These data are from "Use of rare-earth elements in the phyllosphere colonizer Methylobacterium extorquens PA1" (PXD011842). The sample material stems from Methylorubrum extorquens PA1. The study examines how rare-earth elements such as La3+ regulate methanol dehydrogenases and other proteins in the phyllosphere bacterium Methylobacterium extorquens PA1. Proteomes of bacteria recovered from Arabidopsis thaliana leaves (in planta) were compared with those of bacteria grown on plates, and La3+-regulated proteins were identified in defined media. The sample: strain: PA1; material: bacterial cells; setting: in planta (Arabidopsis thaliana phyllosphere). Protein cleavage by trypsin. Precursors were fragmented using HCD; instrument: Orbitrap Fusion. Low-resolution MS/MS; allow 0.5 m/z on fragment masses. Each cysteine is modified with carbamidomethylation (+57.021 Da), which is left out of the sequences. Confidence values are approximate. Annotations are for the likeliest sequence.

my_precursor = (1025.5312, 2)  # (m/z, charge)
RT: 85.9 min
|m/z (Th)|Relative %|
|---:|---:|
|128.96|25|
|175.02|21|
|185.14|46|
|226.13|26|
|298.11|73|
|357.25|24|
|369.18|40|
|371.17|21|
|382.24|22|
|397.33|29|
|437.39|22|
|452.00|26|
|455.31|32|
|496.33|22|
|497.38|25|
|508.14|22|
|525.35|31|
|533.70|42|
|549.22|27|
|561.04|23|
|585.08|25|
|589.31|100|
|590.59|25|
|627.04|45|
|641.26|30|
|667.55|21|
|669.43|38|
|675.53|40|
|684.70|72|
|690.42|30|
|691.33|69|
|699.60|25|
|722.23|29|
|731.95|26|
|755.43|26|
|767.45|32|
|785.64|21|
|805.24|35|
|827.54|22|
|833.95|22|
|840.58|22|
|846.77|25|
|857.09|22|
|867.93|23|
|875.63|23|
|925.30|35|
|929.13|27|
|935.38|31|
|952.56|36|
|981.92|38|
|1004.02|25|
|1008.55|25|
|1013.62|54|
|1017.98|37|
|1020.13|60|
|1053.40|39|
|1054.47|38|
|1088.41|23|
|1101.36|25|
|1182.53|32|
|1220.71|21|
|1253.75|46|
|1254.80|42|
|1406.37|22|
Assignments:
- 589.31: y5
- 298.11: b3
- 185.14: b2
- 1253.75: y11
- 1254.80: y11 iso1
- 1053.40: y9
- 952.56: y8
- 805.24: y7
- 1182.53: y10
- 690.42: y6
- 397.33: b4
- 827.54: y15(2+)
- 175.02: y1
Peptide call: LAIVGETLAETFDTPAM[Oxidation]VR
P(correct): 99%
Formula: C90H148N22O30S
Theoretical neutral mass: 2049.0452 Da
Mass error: +1.3 ppm
Explained intensity: 26%
Bond coverage: 11 of 18
From protein: Toluene tolerance protein (BK022_15505, A0A1S1P7T9)
Protein positions: 58-76
Order taken from the database: L1-A2, G5-L8, P15-V18